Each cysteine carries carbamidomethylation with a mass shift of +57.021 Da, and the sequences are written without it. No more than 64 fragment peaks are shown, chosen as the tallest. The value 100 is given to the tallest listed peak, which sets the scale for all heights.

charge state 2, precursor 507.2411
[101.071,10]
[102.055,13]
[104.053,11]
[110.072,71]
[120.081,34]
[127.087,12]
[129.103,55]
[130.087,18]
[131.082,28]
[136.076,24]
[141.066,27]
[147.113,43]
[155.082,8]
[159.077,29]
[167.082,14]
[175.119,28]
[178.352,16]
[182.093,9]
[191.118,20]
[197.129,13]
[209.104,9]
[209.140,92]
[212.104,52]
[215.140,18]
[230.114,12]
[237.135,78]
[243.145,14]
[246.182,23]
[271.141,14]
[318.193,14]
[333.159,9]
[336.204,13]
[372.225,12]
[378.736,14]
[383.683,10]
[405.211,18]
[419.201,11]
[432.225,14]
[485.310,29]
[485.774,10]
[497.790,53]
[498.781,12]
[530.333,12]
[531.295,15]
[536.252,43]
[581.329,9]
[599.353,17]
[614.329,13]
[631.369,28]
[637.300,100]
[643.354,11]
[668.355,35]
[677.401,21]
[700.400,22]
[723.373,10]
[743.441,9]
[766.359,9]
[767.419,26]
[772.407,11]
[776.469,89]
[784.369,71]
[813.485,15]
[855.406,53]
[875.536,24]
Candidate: GTAFTMTER (99%)
Mods: none; Theoretical neutral mass: 1012.4648 Da; Explained intensity: 33%; Bonds covered: 6 of 8; Protein match: NAD-dependent malic enzyme 1, mitochondrial (NAD-ME1, Q9SIU0); Protein positions: 58-66; Taxon: Arabidopsis thaliana; Order not shown by the fragments: G1-T2, T7-E8
Ions assigned: 102.06 -> imm(E); 104.05 -> imm(M); 120.08 -> imm(F); 131.08 -> a2; 141.07 -> b2-H2O; 159.08 -> b2; 175.12 -> y1; 212.10 -> b3-H2O; 230.11 -> b3; 383.68 -> y6-H2O++; 405.21 -> y3; 419.20 -> y7-H2O++; 536.25 -> y4; 637.30 -> y5; 766.36 -> y6-H2O; 784.37 -> y6; 855.41 -> y7
Probable co-eluting peptide: HVVFGQVVK [z=2] - 147.11 -> y1; 237.14 -> b2; 246.18 -> y2; 336.20 -> b3; 530.33 -> y5; 668.36 -> b6; 677.40 -> y6; 767.42 -> b7; 776.47 -> y7; 875.54 -> y8

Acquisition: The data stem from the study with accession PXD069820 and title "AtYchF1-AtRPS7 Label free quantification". Species of origin: Arabidopsis thaliana. Recorded for this sample: material: whole seedlings; time: 11 days old. The protease used was trypsin. MS2 spectra: HCD, acquired on Orbitrap Fusion Lumos.